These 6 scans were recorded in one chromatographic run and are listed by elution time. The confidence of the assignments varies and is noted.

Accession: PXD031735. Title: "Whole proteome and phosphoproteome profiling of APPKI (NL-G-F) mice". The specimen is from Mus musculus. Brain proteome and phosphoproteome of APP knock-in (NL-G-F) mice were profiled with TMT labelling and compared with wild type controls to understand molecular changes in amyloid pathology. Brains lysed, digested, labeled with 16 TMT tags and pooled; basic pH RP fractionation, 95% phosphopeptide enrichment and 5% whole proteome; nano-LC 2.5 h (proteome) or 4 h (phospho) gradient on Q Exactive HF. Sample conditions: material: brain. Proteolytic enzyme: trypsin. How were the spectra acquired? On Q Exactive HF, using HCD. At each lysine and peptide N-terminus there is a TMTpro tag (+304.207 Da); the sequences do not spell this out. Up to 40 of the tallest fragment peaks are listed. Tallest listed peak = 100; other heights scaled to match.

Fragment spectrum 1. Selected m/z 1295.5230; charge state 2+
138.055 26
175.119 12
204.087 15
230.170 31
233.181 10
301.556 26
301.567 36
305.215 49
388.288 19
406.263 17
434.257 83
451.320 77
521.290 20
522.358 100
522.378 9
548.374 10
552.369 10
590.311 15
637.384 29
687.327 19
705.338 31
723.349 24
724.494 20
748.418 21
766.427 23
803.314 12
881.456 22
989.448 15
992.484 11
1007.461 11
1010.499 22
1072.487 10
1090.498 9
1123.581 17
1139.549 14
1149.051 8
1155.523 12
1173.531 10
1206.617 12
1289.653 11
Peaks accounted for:
451.320  y1
522.358  y2
637.384  y3
766.427  y4
881.456  y5
1010.499  y6
1123.581  y7
434.257  b1
521.290  b2
723.349  b4
748.418  y4-H2O
992.484  y6-H2O
1206.617  y8-H3PO4
590.311  b3-H2O
705.338  b4-H2O
1007.461  b7-H3PO4
406.263  a1
305.215  intact tag
Peptide: ESSDS[Phospho]TNT[Phospho]T[Phospho]IEDEDAK 0.45; else ESSDST[Phospho]NT[Phospho]T[Phospho]IEDEDAK 0.20; else ESS[Phospho]DSTNT[Phospho]T[Phospho]IEDEDAK 0.15; else ESSDS[Phospho]T[Phospho]NTT[Phospho]IEDEDAK 0.05
Protein: Calcium/calmodulin-dependent protein kinase type II subunit beta (Camk2b, P28652)

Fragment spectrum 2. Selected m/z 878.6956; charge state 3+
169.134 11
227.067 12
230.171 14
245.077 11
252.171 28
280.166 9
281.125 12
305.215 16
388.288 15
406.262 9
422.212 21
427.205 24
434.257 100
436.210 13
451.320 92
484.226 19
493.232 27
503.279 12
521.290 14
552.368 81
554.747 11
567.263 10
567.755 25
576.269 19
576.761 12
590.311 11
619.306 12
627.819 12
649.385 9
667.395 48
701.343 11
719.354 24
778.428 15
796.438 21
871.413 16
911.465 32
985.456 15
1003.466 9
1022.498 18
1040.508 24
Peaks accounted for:
451.320  y1
552.368  y2
667.395  y3
796.438  y4
911.465  y5
1040.508  y6
627.819  y8 2+
434.257  b1
521.290  b2
649.385  y3-H2O
778.428  y4-H2O
1022.498  y6-H2O
619.306  y8-NH3 2+
503.279  b2-H2O
590.311  b3-H3PO4
719.354  b4-H3PO4
406.262  a1
227.067  internal ED-H2O
245.077  internal ED
305.215  intact tag
Peptide: ESS[Phospho]ES[Phospho]T[Phospho]NTTIEDEDTK 0.20; else ESS[Phospho]ES[Phospho]TNT[Phospho]TIEDEDTK 0.15; else ESS[Phospho]EST[Phospho]NT[Phospho]TIEDEDTK 0.15; else ESS[Phospho]ES[Phospho]TNTT[Phospho]IEDEDTK 0.10

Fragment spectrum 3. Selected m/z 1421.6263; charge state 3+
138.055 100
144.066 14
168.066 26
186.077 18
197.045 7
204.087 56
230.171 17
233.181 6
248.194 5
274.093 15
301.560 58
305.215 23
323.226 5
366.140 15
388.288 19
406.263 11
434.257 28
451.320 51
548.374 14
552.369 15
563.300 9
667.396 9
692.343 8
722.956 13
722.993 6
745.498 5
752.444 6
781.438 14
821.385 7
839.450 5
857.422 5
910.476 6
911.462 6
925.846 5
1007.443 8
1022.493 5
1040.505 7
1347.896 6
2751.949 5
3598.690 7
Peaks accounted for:
451.320  y1
667.396  y3
781.438  y5
910.476  y6
434.257  b1
563.300  b2
692.343  b3
821.385  b4
1007.443  b6
1022.493  y7-NH3
406.263  a1
305.215  intact tag
Peptide: EEEEEGQEEEEEEDEGVKS[Phospho]DQAEEGGSEK as its M+1 isotope 0.85
Molecular formula: C151[13C]21H269N36[15N]6O80P
Monoisotopic mass: 4260.8536 Da
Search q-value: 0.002
Protein: Neurofilament medium polypeptide (Nefm, P08553)
Residues the ladder does not order: E5-G6, Q7-E23, S27-E28

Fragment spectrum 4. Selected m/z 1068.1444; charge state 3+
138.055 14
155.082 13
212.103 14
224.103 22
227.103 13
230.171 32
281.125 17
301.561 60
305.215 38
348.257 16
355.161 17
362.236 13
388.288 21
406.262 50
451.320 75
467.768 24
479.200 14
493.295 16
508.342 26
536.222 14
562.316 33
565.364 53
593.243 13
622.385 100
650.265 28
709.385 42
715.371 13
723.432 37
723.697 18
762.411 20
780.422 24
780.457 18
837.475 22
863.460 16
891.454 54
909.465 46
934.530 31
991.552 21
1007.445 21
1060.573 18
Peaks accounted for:
451.320  y1
508.342  y2
565.364  y3
622.385  y4
723.432  y5
780.457  y6
837.475  y7
934.530  y8
467.768  y8 2+
991.552  y9
406.262  b1
493.295  b2
1007.445  b6
1060.573  y10-H3PO4
715.371  y15-H3PO4 2+
562.316  b3-H3PO4
709.385  b4-H3PO4
780.422  b5-H3PO4
909.465  b6-H3PO4
155.082  internal PG
212.103  internal PGG
227.103  internal EP
355.161  internal AEPG
305.215  intact tag
Peptide: TSS[Phospho]FAEPGGGGGGGGGGPGGSAS[Phospho]GPGGTGGGK as its M+1 isotope 0.85; else TSS[Phospho]FAEPGGGGGGGGGGPGGS[Phospho]ASGPGGTGGGK as its M+1 isotope 0.05
Molecular formula: C113[13C]14H201N35[15N]4O53P2
Monoisotopic mass: 3200.4058 Da
Protein: Glycogen synthase kinase-3 alpha (Gsk3a, Q2NL51)
Residues the ladder does not order: S3-E6, P7-S23

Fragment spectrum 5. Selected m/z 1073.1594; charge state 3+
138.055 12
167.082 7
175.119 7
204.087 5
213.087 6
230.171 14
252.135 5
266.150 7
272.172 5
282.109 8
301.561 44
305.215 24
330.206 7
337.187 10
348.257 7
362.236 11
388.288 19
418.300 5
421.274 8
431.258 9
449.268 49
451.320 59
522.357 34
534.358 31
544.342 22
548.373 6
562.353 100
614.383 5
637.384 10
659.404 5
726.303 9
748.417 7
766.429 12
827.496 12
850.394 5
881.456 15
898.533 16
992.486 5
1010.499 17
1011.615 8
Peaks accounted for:
451.320  y1
522.357  y2
637.384  y3
766.429  y4
881.456  y5
1010.499  y6
362.236  b1
449.268  b2
562.353  b3
659.404  b4
827.496  b6
898.533  b7
1011.615  b8
748.417  y4-H2O
992.486  y6-H2O
431.258  b2-H2O
544.342  b3-H2O
421.274  a2
534.358  a3
266.150  internal PPA
337.187  internal PPAA
305.215  intact tag
Peptide: GSLPPAALES[Phospho]SDST[Phospho]N[Deamidated]TTIEDEDAK 0.30; else GSLPPAALES[Phospho]SDSTNT[Phospho]TIEDEDAK as its M+1 isotope 0.05; else GSLPPAALES[Phospho]SDS[Phospho]TNTTIEDEDAK as its M+1 isotope 0.05; else GSLPPAALES[Phospho]S[Phospho]DSTNTTIEDEDAK as its M+1 isotope 0.05

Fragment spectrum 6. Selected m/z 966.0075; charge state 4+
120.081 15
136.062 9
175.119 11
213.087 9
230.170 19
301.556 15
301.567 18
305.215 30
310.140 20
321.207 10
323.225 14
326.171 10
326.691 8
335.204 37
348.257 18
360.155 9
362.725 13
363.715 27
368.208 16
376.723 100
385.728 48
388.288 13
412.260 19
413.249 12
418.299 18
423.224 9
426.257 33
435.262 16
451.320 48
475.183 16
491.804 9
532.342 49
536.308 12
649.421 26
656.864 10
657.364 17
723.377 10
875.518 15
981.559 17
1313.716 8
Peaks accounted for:
175.119  y1
532.342  b3
335.204  b4 2+
385.728  b5 2+
435.262  b6 2+
376.723  b5-H2O 2+
426.257  b6-H2O 2+
305.215  intact tag
Peptide: GGLHTVAVM[Oxidation]N[Deamidated]VGAPAAGMNAAVRS[Phospho]TVRIGLIQGNR as its M+1 isotope 0.15; else GGLHTVAVM[Oxidation]NVGAPAAGMNAAVRS[Phospho]TVRIGLIQGN[Deamidated]R as its M+1 isotope 0.10; else GGLHTVAVM[Oxidation]NVGAPAAGMN[Deamidated]AAVRS[Phospho]TVRIGLIQGNR as its M+1 isotope 0.10; else GGLHT[Phospho]VAVM[Oxidation]NVGAPAAGMNAAVRSTVRIGLIQGNR as its M+2 isotope 0.05